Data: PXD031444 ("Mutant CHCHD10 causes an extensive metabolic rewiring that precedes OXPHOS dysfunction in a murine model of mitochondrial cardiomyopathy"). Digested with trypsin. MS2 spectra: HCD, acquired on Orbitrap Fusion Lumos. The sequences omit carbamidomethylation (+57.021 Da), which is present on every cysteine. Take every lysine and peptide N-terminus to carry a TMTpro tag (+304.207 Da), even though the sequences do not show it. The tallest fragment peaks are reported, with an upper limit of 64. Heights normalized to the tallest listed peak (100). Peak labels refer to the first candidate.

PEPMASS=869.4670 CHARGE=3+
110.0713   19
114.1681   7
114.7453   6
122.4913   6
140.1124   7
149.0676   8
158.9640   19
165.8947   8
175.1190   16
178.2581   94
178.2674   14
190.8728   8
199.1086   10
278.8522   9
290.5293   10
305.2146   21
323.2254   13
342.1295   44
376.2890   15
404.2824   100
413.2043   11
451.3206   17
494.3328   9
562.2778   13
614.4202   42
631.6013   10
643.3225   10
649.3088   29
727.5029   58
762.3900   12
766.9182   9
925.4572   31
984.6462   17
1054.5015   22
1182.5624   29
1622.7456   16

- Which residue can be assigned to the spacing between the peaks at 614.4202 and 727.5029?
  The residue matching the gap of 113.0827 is leucine or isoleucine (L/I), residue mass 113.0841.

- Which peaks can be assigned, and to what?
  175.1190 y_1 | 562.2778 y_4 | 649.3088 y_5 | 762.3900 y_6 | 925.4572 y_7 | 1054.5015 y_8 | 1182.5624 y_9 | 1622.7456 y_13 | 404.2824 b_1 | 614.4202 b_3 | 727.5029 b_4 | 984.6462 b_7 | 376.2890 a_1 | 342.1295 internal PED | 494.3328 internal PLILG | 305.2146 cleaved tag

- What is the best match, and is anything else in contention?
  VPLILGSPEDVQEYLSCVQR 99%

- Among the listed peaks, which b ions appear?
  b1, b3, b4 and b7.

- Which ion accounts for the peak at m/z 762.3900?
  The ion observed at m/z 762.3900 is y_6. It represents the last 6 residues (LSCVQR), charge 1+.